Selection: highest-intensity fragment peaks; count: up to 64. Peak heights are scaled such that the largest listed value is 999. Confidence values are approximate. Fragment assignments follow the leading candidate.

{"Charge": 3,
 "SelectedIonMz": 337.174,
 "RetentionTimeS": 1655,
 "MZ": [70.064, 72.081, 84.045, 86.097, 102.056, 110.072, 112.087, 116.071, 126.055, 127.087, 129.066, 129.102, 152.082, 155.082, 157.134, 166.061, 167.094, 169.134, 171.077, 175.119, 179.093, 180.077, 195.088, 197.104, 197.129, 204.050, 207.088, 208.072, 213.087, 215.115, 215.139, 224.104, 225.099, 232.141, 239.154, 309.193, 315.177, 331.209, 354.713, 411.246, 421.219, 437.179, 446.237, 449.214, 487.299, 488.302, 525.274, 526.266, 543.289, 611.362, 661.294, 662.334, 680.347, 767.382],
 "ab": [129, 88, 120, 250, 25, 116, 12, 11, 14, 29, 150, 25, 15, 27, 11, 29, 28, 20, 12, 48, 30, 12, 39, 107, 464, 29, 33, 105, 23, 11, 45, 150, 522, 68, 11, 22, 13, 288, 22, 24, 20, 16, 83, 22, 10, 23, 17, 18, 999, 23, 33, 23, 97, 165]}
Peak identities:
* 175.119 = y1+
* 232.141 = y2+
* 331.209 = y3+
* 446.237 = y4+
* 543.289 = y5+
* 680.347 = y6+
* 767.382 = y7+
* 215.115 = y2-NH3+
* 525.274 = y5-H2O+
* 526.266 = y5-NH3+
* 662.334 = y6-H2O+
* 449.214 = b4-H2O+
* 661.294 = b6-H2O+
* 102.056 = a1+
* 215.139 = a2+
* 197.104 = int(SH-CO)
* 207.088 = int(SH-H2O)
* 213.087 = int(PD)
* 225.099 = int(SH)
* 437.179 = int(SHPD)
* 70.064 = imm(P)
* 72.081 = imm(V)
* 84.045 = imm(E-H2O)
* 86.097 = imm(L/I)
* 110.072 = imm(H)
* 112.087 = imm(R-NH3)
Best match: EISHPDVGR
ID confidence: 99%
Modifications: none
Calculated monoisotopic mass: 1008.4989 Da
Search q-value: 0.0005
Protein match: F-box only protein 21 (FBXO21, O94952)
Stretches of unproven order: E1-I2

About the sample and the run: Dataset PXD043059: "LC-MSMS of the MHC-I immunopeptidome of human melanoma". Material from Homo sapiens was analysed. Sample conditions: extract: MHC class I immunoprecipitated peptides. The samples were not digested with a protease. Run on orbitrap.